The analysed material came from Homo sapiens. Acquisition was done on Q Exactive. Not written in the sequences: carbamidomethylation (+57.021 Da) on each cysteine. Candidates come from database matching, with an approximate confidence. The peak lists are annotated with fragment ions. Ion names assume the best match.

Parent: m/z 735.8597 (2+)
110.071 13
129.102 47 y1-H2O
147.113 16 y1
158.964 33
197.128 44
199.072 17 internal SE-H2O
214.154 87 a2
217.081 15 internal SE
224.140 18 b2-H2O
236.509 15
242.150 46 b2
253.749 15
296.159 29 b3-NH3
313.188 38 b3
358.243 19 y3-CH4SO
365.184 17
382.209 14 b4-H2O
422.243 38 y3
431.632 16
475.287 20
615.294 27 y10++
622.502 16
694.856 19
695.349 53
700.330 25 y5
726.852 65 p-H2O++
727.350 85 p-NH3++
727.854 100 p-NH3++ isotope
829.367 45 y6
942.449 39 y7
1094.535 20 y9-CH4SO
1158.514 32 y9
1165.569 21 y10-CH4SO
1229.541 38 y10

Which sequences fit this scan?
  QLASELEYDM[Oxidation]KK: 99%